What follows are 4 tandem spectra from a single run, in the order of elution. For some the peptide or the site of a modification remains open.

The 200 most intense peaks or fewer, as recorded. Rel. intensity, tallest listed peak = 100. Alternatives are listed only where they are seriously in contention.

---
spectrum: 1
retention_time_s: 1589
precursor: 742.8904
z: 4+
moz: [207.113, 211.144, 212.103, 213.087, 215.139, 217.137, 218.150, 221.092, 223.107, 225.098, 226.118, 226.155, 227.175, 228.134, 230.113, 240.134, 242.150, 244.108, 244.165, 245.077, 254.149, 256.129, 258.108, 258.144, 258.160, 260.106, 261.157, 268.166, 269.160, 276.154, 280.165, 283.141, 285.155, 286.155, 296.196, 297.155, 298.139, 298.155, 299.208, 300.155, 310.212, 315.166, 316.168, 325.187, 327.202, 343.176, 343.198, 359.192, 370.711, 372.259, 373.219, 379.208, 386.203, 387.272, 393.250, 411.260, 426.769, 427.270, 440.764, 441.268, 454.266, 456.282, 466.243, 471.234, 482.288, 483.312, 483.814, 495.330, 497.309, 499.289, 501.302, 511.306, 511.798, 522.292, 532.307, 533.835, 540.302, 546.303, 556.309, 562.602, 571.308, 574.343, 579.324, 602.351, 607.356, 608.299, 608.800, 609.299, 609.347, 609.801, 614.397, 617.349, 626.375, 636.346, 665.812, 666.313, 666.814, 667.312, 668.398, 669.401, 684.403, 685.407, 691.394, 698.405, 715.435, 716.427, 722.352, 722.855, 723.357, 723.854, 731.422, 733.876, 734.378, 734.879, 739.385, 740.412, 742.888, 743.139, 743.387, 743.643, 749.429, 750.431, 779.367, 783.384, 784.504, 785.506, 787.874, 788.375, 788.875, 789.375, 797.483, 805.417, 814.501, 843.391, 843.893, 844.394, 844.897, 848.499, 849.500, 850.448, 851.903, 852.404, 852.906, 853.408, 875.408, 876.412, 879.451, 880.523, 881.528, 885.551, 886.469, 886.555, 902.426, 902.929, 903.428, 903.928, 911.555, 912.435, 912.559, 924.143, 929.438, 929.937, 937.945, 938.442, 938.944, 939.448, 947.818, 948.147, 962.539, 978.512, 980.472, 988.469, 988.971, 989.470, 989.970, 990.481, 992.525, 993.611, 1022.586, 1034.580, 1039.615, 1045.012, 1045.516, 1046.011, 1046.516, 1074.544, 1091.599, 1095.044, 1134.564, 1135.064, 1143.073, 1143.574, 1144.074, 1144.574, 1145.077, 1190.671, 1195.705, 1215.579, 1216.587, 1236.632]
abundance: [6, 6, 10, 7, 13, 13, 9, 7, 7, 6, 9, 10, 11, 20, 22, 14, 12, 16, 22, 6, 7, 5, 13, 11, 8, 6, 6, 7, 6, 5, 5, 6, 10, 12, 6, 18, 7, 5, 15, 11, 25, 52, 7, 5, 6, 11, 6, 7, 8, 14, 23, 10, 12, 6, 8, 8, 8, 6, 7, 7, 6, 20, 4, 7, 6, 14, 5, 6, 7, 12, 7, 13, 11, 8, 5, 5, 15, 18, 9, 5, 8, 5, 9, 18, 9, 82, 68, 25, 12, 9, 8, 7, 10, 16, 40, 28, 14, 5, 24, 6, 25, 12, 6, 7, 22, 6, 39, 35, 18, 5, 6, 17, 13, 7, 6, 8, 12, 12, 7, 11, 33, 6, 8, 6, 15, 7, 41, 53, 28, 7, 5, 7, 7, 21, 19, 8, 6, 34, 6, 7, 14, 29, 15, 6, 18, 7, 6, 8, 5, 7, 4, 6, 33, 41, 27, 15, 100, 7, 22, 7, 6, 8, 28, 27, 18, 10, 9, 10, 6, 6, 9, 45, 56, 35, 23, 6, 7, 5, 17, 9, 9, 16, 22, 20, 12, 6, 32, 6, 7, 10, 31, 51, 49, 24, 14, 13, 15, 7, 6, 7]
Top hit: KAN(+0.98)ALGKPVITATQMLDSMQENPRPTR
Reliability: 0.90
Next best: none
Intensity explained: 56%; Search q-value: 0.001; Neutral mass: 2967.532 Da; Stretches of unproven order: K1-N3, S18-E21, P23-R24, P25-R27
Fragment assignments: [(608.299, "y10^2"), (608.800, "y10^2 M+1"), (988.971, "y17^2 M+1"), (788.375, "y13^2 M+1"), (315.166, "b3"), (1143.574, "y20^2 M+1"), (1144.074, "y20^2 M+2"), (988.469, "y17^2"), (787.874, "y13^2"), (902.929, "y15^2 M+1"), (665.812, "y11^2"), (722.352, "y12^2"), (989.470, "y17^2 M+2"), (722.855, "y12^2 M+1"), (902.426, "y15^2"), (1143.073, "y20^2"), (937.945, "y16^2"), (666.313, "y11^2 M+1"), (788.875, "y13^2 M+2"), (903.428, "y15^2 M+2"), (938.442, "y16^2 M+1"), (609.299, "y10^2 M+2"), (310.212, "internal PVI"), (684.403, "b7"), (1144.574, "y20^2 M+3"), (989.970, "y17^2 M+3"), (373.219, "y3"), (1045.516, "y18^2 M+1"), (843.391, "y14-NH3^2"), (1046.011, "y18^2 M+2"), (843.893, "y14-NH3^2 M+1"), (723.357, "y12^2 M+2"), (938.944, "y16^2 M+2"), (297.155, "b3-H2O"), (1045.012, "y18^2"), (903.928, "y15^2 M+3"), (299.208, "internal LGK"), (666.814, "y11^2 M+2"), (851.903, "y14^2"), (511.306, "y4-H2O"), (258.108, "internal AN(+0.98)A"), (685.407, "b7 M+1"), (742.888, "precursor^4"), (242.150, "internal ALG"), (743.139, "precursor^4 M+1"), (1046.516, "y18^2 M+3"), (499.289, "b5"), (609.347, "y5-NH3"), (386.203, "b4"), (300.155, "internal N(+0.98)AL"), (743.643, "precursor^4 M+3"), (626.375, "y5"), (939.448, "y16^2 M+3"), (1135.064, "y20-NH3^2 M+1"), (556.309, "b6"), (609.801, "y10^2 M+3"), (844.394, "y14-NH3^2 M+2"), (370.711, "y6^2"), (779.367, "y13-NH3^2"), (740.412, "y6"), (880.523, "b9"), (411.260, "internal PVIT"), (929.937, "y16-NH3^2 M+1"), (743.387, "precursor^4 M+2"), (441.268, "b9^2 M+1"), (440.764, "b9^2"), (298.139, "b3-NH3"), (1134.564, "y20-NH3^2"), (497.309, "b10^2"), (789.375, "y13^2 M+3"), (316.168, "b3 M+1"), (1215.579, "y10"), (261.157, "b8^3"), (929.438, "y16-NH3^2"), (844.897, "y14-NH3^2 M+3"), (1216.587, "y10 M+1"), (667.312, "y11^2 M+3"), (881.528, "b9 M+1"), (993.611, "b10"), (574.343, "b12-H2O^2"), (723.854, "y12^2 M+3"), (298.155, "b3-H2O M+1")]

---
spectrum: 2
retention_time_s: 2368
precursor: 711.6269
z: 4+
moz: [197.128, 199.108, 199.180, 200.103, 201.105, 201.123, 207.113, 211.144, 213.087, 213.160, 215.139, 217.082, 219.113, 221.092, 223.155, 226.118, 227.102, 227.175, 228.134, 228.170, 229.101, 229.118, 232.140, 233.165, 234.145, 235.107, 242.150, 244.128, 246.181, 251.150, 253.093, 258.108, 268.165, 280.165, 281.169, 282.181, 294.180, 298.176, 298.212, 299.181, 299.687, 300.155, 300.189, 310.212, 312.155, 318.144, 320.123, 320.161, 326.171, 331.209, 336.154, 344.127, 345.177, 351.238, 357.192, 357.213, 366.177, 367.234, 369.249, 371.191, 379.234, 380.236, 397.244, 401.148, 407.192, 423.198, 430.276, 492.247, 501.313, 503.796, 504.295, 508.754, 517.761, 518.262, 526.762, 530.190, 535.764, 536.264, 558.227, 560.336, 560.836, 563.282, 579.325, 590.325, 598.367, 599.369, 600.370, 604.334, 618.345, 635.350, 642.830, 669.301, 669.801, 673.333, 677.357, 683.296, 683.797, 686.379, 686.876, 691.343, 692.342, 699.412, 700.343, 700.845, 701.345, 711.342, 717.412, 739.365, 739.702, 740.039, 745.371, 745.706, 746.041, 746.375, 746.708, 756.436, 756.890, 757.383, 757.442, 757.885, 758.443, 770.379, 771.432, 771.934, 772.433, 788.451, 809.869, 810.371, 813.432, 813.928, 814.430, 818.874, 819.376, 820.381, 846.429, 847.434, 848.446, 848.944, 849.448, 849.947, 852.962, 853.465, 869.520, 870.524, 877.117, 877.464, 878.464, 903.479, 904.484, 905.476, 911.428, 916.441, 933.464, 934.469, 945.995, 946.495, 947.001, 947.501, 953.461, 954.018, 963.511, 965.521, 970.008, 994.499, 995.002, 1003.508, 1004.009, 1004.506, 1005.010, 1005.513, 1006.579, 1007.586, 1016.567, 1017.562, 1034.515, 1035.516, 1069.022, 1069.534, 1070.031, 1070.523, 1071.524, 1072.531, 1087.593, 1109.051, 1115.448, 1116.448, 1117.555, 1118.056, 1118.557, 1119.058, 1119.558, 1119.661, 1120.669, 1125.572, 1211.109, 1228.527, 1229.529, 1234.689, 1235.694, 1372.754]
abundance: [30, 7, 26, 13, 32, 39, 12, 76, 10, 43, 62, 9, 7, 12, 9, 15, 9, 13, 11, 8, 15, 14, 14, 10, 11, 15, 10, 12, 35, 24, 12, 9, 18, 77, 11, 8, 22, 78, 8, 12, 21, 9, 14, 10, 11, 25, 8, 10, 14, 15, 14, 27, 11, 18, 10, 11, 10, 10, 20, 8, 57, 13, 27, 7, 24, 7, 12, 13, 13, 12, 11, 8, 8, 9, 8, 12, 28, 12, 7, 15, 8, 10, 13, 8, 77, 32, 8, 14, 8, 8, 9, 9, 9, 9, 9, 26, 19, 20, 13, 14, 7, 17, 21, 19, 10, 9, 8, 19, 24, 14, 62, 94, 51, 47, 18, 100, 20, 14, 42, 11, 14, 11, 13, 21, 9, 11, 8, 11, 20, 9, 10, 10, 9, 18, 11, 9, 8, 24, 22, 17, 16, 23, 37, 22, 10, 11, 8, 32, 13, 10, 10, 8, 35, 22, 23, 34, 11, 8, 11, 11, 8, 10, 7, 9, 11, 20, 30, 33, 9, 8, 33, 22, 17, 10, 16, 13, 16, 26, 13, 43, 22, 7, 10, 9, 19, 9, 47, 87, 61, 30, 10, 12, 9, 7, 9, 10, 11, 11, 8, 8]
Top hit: VLPLSVPMDGEYGLHDLHIGTPAVVGR at M+1
Reliability: 0.99
Next best: none
Intensity explained: 46%; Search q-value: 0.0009; Neutral mass: 2842.478 Da (M+1 peak); Stretches of unproven order: V1-L2, L4-V6, G10-E11, G13-L14, G26-R27
Fragment assignments: [(756.436, "y8"), (745.706, "y21^3 M+1"), (1118.056, "y21^2 M+1"), (298.176, "internal PLS"), (598.367, "y6"), (280.165, "internal PLS-H2O"), (745.371, "y21^3"), (1118.557, "y21^2 M+2"), (746.041, "y21^3 M+2"), (746.375, "y21^3 M+3"), (1117.555, "y21^2"), (213.160, "b2"), (757.442, "y8 M+1"), (869.520, "y9"), (946.495, "y18^2 M+1"), (1004.506, "y19^2 M+2"), (1006.579, "y10"), (599.369, "y6 M+1"), (1119.058, "y21^2 M+3"), (1004.009, "y19^2 M+1"), (397.244, "internal PLSV"), (344.127, "internal PMD"), (945.995, "y18^2"), (853.465, "y16^2 M+1"), (1007.586, "y10 M+1"), (870.524, "y9 M+1"), (299.687, "y6^2"), (771.934, "y15^2 M+1"), (1003.508, "y19^2"), (686.379, "y13^2"), (268.165, "internal PAV"), (699.412, "y7"), (852.962, "y16^2"), (1069.022, "y20^2"), (560.336, "y11^2"), (331.209, "y3"), (300.189, "y6^2 M+1"), (758.443, "y8 M+2"), (232.140, "y2"), (771.432, "y15^2"), (686.876, "y13^2 M+1"), (501.313, "y5"), (530.190, "internal PMDGE"), (1119.661, "y11"), (503.796, "y10^2"), (299.181, "internal PLS M+1"), (430.276, "y4"), (947.001, "y18^2 M+2"), (504.295, "y10^2 M+1"), (281.169, "internal PLS-H2O M+1"), (995.002, "y19-H2O^2 M+1"), (1234.689, "y12"), (366.177, "internal LHD"), (310.212, "b3"), (367.234, "internal PAVV"), (1109.051, "y21-NH3^2"), (994.499, "y19-H2O^2"), (772.433, "y15^2 M+2"), (1120.669, "y11 M+1"), (1005.010, "y19^2 M+3"), (560.836, "y11^2 M+1"), (600.370, "y6 M+2"), (947.501, "y18^2 M+3"), (1235.694, "y12 M+1"), (423.198, "internal GLHD"), (401.148, "internal PMDG")]

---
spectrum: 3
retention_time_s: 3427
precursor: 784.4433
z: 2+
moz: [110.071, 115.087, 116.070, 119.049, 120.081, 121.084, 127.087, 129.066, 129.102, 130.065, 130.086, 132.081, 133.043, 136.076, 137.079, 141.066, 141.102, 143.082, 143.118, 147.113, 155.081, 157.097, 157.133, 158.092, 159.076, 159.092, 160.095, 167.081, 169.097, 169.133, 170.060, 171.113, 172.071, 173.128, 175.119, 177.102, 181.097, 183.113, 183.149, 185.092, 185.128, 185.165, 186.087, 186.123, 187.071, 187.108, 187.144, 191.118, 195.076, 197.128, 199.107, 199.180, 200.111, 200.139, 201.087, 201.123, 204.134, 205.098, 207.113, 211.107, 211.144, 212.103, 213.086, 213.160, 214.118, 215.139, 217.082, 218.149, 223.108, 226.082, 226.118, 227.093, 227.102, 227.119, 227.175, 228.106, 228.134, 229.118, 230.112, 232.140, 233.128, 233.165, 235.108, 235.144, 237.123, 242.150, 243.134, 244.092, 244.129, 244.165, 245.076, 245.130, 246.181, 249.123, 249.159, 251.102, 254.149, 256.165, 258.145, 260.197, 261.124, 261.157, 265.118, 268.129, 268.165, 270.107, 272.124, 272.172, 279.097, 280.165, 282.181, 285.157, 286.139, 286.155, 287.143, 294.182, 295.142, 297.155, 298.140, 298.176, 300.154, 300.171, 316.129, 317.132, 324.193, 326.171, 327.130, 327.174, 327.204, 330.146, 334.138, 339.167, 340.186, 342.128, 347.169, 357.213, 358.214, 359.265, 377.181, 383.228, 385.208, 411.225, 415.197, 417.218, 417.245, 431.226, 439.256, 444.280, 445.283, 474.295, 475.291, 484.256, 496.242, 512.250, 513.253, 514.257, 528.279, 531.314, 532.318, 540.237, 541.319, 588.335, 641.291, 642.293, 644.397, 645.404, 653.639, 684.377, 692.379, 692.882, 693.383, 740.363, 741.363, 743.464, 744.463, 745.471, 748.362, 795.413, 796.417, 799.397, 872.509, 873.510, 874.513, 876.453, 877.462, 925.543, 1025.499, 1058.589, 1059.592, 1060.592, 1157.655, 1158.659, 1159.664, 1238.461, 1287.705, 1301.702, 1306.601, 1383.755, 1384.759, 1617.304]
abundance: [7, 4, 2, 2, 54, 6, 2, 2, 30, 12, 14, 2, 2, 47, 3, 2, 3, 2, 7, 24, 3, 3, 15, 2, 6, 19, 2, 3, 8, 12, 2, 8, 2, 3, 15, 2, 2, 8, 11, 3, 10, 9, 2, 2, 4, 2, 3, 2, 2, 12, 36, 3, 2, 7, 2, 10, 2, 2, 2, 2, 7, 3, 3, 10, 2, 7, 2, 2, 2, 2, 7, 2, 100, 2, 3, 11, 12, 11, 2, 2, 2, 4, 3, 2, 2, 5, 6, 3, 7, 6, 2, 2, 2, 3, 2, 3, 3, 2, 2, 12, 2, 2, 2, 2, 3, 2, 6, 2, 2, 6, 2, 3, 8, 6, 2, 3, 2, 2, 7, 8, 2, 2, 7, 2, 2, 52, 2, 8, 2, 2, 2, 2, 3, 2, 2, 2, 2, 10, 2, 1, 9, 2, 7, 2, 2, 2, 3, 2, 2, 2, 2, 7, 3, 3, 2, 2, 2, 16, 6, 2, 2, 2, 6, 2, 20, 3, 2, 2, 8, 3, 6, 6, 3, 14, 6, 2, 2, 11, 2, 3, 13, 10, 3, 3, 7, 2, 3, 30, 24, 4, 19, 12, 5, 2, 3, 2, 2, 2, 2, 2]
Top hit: unknown
Neutral mass: 1566.872 Da

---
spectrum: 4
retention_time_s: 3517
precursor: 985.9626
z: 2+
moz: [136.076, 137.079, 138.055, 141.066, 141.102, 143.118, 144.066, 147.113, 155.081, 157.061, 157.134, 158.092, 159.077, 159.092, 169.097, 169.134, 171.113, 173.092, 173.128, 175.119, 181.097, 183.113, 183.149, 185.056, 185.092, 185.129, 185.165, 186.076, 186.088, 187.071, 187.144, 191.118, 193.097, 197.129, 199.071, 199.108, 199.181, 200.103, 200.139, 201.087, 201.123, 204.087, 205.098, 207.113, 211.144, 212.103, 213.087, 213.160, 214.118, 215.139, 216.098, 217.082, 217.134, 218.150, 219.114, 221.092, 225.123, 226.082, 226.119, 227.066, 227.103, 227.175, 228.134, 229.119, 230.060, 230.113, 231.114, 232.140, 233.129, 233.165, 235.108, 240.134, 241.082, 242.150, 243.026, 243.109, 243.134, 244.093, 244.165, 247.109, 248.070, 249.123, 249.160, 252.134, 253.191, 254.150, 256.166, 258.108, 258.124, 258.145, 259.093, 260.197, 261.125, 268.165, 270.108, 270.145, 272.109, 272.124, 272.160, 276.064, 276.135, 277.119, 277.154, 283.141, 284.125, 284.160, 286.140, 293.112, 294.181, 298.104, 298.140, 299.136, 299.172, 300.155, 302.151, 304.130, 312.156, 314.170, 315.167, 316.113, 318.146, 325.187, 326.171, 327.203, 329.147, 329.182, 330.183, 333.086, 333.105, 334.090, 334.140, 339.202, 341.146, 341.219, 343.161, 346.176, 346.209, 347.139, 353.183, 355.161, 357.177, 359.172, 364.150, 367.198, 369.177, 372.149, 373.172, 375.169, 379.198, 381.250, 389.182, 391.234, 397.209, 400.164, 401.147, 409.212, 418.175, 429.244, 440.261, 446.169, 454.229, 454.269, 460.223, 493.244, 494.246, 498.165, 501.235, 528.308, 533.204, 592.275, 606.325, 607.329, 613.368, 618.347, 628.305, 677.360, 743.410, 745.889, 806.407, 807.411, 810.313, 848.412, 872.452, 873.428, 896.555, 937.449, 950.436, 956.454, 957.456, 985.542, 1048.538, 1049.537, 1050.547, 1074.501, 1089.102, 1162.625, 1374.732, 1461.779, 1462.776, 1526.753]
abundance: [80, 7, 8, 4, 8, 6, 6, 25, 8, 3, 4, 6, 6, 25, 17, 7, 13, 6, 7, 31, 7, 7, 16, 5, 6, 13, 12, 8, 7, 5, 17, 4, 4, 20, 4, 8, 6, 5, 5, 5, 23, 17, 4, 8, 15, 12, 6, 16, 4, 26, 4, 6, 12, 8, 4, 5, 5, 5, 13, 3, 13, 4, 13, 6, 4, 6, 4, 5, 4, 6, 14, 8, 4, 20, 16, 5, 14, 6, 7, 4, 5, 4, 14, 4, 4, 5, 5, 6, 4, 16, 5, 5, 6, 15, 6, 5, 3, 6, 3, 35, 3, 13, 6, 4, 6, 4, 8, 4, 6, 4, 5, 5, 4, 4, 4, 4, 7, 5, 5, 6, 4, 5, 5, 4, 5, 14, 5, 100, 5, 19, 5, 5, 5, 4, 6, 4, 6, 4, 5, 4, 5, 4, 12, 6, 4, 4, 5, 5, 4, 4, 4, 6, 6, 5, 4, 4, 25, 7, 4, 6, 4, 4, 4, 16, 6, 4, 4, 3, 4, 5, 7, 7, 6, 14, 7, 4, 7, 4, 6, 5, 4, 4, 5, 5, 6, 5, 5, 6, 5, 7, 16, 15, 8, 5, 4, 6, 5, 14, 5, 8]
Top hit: C(+57.02)DGLSFEILEEALM(+15.99)QAK at M+1
Reliability: 0.99
Next best: none
Intensity explained: 27%; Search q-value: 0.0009; Neutral mass: 1969.911 Da (M+1 peak); Stretches of unproven order: C1-D2, F6-I8, L9-E10
Fragment assignments: [(333.086, "b3"), (276.064, "b2"), (418.175, "a4"), (147.113, "y1"), (201.123, "y2-NH3"), (334.090, "b3 M+1"), (493.244, "y4"), (258.145, "internal GLS"), (1048.538, "y9"), (1049.537, "y9 M+1"), (329.182, "y3-NH3"), (364.150, "internal SFE"), (286.140, "internal DGL"), (240.134, "internal GLS-H2O"), (1050.547, "y9 M+2"), (218.150, "y2"), (606.325, "y5"), (429.244, "y4-CH4SO"), (607.329, "y5 M+1"), (346.209, "y3"), (446.169, "b4"), (613.368, "y6-CH4SO"), (494.246, "y4 M+1"), (806.407, "y7"), (248.070, "a2"), (807.411, "y7 M+1"), (314.170, "internal EAL"), (330.183, "y3-NH3 M+1"), (200.139, "y2-H2O"), (373.172, "internal DGLS"), (533.204, "b5"), (677.360, "y6"), (460.223, "internal ALM(+15.99)Q"), (347.139, "internal M(+15.99)QA")]

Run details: Protein digestion was performed with trypsin. Run on Q Exactive, fragmented with HCD.